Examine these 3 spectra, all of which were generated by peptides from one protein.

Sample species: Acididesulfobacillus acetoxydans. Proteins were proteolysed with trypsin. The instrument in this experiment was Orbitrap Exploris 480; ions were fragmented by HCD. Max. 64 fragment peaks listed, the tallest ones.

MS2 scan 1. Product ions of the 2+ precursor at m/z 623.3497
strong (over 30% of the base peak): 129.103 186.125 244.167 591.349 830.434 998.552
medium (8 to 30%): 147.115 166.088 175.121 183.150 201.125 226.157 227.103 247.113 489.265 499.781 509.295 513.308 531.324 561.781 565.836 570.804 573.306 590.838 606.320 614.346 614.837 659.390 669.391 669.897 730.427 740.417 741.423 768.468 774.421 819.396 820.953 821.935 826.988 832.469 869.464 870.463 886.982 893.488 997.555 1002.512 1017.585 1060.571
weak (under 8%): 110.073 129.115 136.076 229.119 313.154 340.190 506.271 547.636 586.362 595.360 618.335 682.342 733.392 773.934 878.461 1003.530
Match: DLGKVM[Oxidation]GALTPK
Probability: 99%
Other contenders: n/a
Peak assignments: 147.115 [y1] | 244.167 [y2] | 586.362 [y6] | 733.392 [y7] | 832.469 [y8] | 1017.585 [y10] | 509.295 [y10^2+] | 565.836 [y11^2+] | 229.119 [b2] | 513.308 [b5] | 129.103 [y1-H2O] | 226.157 [y2-H2O] | 768.468 [y8-CH4SO] | 201.125 [a2] | 591.349 [p-CH4SO^2+] | 614.346 [p-H2O^2+] | 614.837 [p-NH3^2+]

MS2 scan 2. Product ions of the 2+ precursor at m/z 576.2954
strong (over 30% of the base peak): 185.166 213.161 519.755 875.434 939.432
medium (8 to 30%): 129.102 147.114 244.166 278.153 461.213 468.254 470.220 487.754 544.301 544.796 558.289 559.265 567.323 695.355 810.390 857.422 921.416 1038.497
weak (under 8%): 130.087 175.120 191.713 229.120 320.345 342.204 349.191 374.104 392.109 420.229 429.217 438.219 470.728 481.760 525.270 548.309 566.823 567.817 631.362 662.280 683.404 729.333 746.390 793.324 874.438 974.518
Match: LVEDM[Oxidation]KAAMK
Probability: 99%
Other contenders: n/a
Peak assignments: 147.114 [y1] | 278.153 [y2] | 349.191 [y3] | 420.229 [y4] | 695.355 [y6] | 810.390 [y7] | 939.432 [y8] | 470.220 [y8^2+] | 1038.497 [y9] | 519.755 [y9^2+] | 213.161 [b2] | 342.204 [b3] | 874.438 [b8] | 129.102 [y1-H2O] | 130.087 [y1-NH3] | 631.362 [y6-CH4SO] | 746.390 [y7-CH4SO] | 875.434 [y8-CH4SO] | 921.416 [y8-H2O] | 438.219 [y8-CH4SO^2+] | 461.213 [y8-H2O^2+] | 487.754 [y9-CH4SO^2+] | 185.166 [a2] | 544.301 [p-CH4SO^2+] | 229.120 [VE internal]

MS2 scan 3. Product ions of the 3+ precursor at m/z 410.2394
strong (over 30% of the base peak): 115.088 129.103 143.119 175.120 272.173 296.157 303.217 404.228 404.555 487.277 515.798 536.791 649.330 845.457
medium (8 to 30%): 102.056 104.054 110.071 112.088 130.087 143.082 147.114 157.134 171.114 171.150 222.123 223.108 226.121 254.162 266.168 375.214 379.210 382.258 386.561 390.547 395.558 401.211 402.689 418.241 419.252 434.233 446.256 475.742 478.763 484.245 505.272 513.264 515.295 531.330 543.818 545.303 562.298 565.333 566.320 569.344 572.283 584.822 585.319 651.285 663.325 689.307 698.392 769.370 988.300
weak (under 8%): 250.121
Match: AAIKNAEIDKR
Probability: 99%
Other contenders: n/a
Peak assignments: 175.120 [y1] | 303.217 [y2] | 418.241 [y3] | 531.330 [y4] | 266.168 [y4^2+] | 845.457 [y7] | 487.277 [y8^2+] | 543.818 [y9^2+] | 386.561 [y10^3+] | 143.082 [b2] | 569.344 [b6] | 698.392 [b7] | 401.211 [y3-NH3] | 478.763 [y8-NH3^2+] | 115.088 [a2] | 404.228 [p-H2O^3+] | 102.056 [imm(E)] | 112.088 [imm(R-NH3)]

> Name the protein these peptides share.
Aspartyl/glutamyl-tRNA amidotransferase subunit B-related protein (DEACI_1271, A0A8S0Y0U8).

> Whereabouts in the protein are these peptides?
LVEDMKAAMK (7-16), AAIKNAEIDKR (33-43), DLGKVMGALTPK (119-130).

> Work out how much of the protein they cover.
22% of the sequence (33 out of 150 residues).